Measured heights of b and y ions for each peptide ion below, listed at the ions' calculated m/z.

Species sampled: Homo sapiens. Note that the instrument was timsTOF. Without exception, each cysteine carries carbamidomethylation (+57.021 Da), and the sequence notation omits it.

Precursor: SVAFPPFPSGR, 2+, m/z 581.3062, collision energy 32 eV
187.108 19 b2
258.145 25 b3
405.213 25 b4
416.225 31 y4
502.266 27 b5
563.294 28 y5
660.346 25 y6
757.399 100 y7
904.468 16 y8
975.505 8 y9

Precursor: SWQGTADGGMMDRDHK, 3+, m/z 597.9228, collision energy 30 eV
274.119 63 b2
284.172 57 y2
401.187 71 y6++
523.729 51 y9++
555.300 91 y4
670.327 8 y5
695.796 81 y13++
697.285 60 b13++
759.825 53 y14++
801.367 58 y6
932.408 48 y7
989.429 100 y8
1046.451 37 y9
1161.478 60 y10

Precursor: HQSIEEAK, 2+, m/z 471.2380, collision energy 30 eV
347.193 36 y3
353.157 46 b3
476.235 84 y4
595.283 52 b5
676.351 100 y6
724.326 41 b6
795.363 32 b7
804.410 72 y7

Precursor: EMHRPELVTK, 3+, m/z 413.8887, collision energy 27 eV
248.160 43 y2
347.229 43 y3
390.677 63 b6++
421.758 86 y7++
460.313 81 y4
554.250 99 b4
555.808 100 y9++
589.356 80 y5
780.346 86 b6
893.430 33 b7
992.498 25 b8

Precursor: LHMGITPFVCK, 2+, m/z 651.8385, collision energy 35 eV
307.143 90 y2
382.191 59 b3
406.212 100 y3
553.280 9 y4
650.333 54 y5
653.344 57 b6
921.486 43 y8
996.534 88 b9
1052.527 55 y9

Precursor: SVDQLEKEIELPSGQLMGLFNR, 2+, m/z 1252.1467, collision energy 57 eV
289.162 42 y2
430.193 82 b4
543.277 100 b5
606.336 42 y5
672.320 58 b6
737.376 41 y6
929.457 9 b8
1042.542 60 b9
1171.584 95 b10
1219.625 43 y11
1461.752 22 y13

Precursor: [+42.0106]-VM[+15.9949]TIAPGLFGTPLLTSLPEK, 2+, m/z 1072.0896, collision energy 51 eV
373.208 100 y3
486.292 87 y4
674.372 70 y6
997.593 87 y9
1098.641 64 y10
1155.662 100 y11
1302.730 13 y12
1569.889 27 y15
1640.926 64 y16

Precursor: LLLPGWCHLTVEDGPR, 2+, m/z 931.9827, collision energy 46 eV
227.175 53 b2
329.193 29 y3
672.331 100 y6
773.379 52 y7
886.463 50 y8
1023.522 40 y9
1090.587 44 b9
1183.552 86 y10